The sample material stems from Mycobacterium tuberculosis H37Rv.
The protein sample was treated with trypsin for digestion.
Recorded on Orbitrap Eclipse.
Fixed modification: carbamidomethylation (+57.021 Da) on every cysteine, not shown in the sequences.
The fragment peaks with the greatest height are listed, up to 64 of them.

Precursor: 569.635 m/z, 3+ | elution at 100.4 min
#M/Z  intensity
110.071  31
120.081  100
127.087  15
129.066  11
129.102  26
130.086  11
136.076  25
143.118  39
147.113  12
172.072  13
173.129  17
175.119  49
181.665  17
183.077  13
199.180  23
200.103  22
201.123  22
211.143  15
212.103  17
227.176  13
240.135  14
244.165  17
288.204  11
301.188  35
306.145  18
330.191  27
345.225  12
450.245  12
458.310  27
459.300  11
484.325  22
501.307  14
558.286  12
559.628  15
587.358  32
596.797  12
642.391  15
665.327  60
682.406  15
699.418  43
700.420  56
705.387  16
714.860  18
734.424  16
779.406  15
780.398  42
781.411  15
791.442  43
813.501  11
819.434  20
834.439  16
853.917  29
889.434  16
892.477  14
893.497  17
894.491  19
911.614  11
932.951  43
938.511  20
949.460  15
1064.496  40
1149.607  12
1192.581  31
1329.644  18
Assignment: AQISSAPNFGFELAVR [secure]
PTMs: none | Chemical formula: C77H119N21O23 | Bonds covered: 8 of 15 | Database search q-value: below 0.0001 | Protein match: 4-hydroxyphenylalkanoate adenylyltransferase (fadD29, P95141) | Protein positions: 300-315 | Residues the ladder does not order: A1-Q2, I3-A6, P7-N8, F11-E12, A14-V15
Annotated peaks:
- Imm-F, 120.081
- y1, 175.119
- b2-NH3, 183.077
- b2, 200.103
- y3, 345.225
- y4, 458.310
- b6, 558.286
- y6, 734.424
- y7, 791.442
- y8, 938.511
- y10, 1149.607